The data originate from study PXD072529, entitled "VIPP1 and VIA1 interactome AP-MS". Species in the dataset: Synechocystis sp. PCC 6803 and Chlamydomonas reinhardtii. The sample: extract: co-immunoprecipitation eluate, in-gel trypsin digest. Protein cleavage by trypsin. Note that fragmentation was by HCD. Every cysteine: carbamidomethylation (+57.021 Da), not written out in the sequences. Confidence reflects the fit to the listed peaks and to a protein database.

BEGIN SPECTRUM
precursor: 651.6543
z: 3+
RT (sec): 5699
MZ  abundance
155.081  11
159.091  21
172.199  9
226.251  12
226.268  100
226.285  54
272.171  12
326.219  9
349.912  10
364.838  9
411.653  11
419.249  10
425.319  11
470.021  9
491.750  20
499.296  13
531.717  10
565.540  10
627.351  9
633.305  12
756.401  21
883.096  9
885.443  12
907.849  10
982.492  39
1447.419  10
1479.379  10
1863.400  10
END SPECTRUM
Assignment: ISWPGFPGEPEEQLNPR
Posterior probability: 90%
Not ruled out: none in contention
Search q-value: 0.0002; Protein: methionine--tRNA ligase (CHLRE_02g087950v5, A0A2K3E124); Location: 916-932; Taxon: Chlamydomonas reinhardtii; Order not shown by the fragments: I1-F6, P7-E9, L14-N15, P16-R17
Interpreted peaks:
159.09: immonium W
272.17: y2
491.75: y8++
499.30: y4
627.35: y5
633.31: y11++
756.40: y6
885.44: y7
982.49: y8